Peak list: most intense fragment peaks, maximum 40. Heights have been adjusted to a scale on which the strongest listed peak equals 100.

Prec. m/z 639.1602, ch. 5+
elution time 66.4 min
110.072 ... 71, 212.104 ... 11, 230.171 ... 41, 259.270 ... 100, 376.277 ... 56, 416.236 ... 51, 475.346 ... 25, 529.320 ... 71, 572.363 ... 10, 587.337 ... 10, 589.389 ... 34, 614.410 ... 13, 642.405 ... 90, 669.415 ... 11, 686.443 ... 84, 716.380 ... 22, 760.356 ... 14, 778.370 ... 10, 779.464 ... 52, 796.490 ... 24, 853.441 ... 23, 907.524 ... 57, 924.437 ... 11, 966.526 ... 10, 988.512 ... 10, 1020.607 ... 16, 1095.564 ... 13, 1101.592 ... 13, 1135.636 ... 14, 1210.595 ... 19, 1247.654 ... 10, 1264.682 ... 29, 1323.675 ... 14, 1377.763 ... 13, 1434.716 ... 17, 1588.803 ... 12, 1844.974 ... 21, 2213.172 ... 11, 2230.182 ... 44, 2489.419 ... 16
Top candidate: (+229.16)-ADLIHQINDQHENK(+229.16)DYLPNVK(+229.16) (confidence 65%) or (+229.16)-ADLIHQINELHENK(+229.16)DYLPNVK(+229.16) isolated at M+1 (confidence 25%)
Different peptides fit this precursor.
Fragment annotation (first sequence):
110.072 ... 71 <imm(H)>, 212.104 ... 11 <internal-PN>, 230.171 ... 41 <whole tag>, 259.270 ... 100 <?>, 376.277 ... 56 <y(1)>, 416.236 ... 51 <b(2)>, 475.346 ... 25 <y(2)>, 529.320 ... 71 <b(3)>, 572.363 ... 10 <y(3)-NH3>, 587.337 ... 10 <internal-NK(+229.16)D>, 589.389 ... 34 <y(3)>, 614.410 ... 13 <a(4)>, 642.405 ... 90 <b(4)>, 669.415 ... 11 <y(4)-NH3>, 686.443 ... 84 <y(4)>, 716.380 ... 22 <internal-ENK(+229.16)D>, 760.356 ... 14 <?>, 778.370 ... 10 <?>, 779.464 ... 52 <b(5)>, 796.490 ... 24 <?>, 853.441 ... 23 <?>, 907.524 ... 57 <b(6)>, 924.437 ... 11 <?>, 966.526 ... 10 <?>, 988.512 ... 10 <?>, 1020.607 ... 16 <b(7)>, 1095.564 ... 13 <?>, 1101.592 ... 13 <?>, 1135.636 ... 14 <?>, 1210.595 ... 19 <?>, 1247.654 ... 10 <?>, 1264.682 ... 29 <?>, 1323.675 ... 14 <?>, 1377.763 ... 13 <?>, 1434.716 ... 17 <?>, 1588.803 ... 12 <?>, 1844.974 ... 21 <?>, 2213.172 ... 11 <?>, 2230.182 ... 44 <b(15)>, 2489.419 ... 16 <?>

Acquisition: In terms of species, the sample is from Bacillus subtilis PY79. The study asks how metabolic differentiation during sporulation, which depends on the mdfA (yjbA) gene, affects the proteome of mature Bacillus subtilis spores. Wild-type and mdfA deletion spores were labelled with two TMT10plex tags (129C and 130N), combined, and split into eight high-pH reversed-phase fractions. Spores lysed in 8 M urea, reduced with TCEP, alkylated with chloroacetamide, digested with LysC and trypsin, C18 desalted, TMT10plex labelled, high-pH reversed-phase fractionated into 8 fractions; nano-UPLC C18 with Orbitrap Fusion Lumos HCD data-dependent acquisition. The sample: strain: PY79; material: mature spores; extract: high pH reversed-phase peptide fraction; fraction: 4. Peptides were generated by digestion with trypsin.